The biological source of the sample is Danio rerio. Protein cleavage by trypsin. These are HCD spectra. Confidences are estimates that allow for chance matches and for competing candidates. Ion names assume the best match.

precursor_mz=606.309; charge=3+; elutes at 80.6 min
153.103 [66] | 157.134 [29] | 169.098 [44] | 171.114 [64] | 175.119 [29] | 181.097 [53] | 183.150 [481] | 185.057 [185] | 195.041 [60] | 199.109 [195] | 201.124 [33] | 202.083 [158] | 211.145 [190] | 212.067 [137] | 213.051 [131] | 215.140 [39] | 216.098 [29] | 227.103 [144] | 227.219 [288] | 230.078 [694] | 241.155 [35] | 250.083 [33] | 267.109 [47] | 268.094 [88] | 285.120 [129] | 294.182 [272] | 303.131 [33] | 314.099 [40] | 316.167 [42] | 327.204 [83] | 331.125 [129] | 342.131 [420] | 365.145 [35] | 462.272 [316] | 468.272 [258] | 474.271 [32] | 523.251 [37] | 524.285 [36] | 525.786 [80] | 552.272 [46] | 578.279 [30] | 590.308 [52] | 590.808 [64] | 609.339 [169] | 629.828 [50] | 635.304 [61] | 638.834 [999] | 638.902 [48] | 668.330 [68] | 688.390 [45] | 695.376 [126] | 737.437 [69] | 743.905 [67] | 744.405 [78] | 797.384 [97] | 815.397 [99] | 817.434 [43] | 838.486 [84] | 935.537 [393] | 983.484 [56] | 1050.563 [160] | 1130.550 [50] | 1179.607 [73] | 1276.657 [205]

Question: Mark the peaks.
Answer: 169.098 = internal PA, 171.114 = internal TP-28, 181.097 = internal TP-18, 183.150 = internal PL-28, 199.109 = internal TP, 202.083 = a2, 211.145 = internal PL, 212.067 = b2-18, 213.051 = b2-17, 216.098 = internal NT, 227.103 = internal PE, 230.078 = b2, 294.182 = y2, 303.131 = a3, 314.099 = b3-17, 316.167 = internal FPA, 327.204 = internal PTK, 331.125 = b3, 342.131 = internal PED, 462.272 = y4, 468.272 = y8^2+, 474.271 = internal PTKF, 523.251 = b5-18, 525.786 = y9^2+, 552.272 = internal PLPED, 590.308 = y10^2+, 590.808 = y10^2+ M+1, 609.339 = y5, 629.828 = y11-18^2+, 638.834 = y11^2+, 668.330 = internal PEDPTK, 695.376 = y12^2+, 737.437 = y6, 743.905 = y13^2+, 744.405 = y13^2+ M+1, 838.486 = y7, 935.537 = y8, 1050.563 = y9, 1179.607 = y10, 1276.657 = y11

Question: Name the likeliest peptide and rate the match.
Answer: DNTPLPEDPTKFPAFK, 0.99

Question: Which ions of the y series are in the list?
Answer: y2, y4, y5, y6, y7, y8, y9, y10, y11, y12 and y13.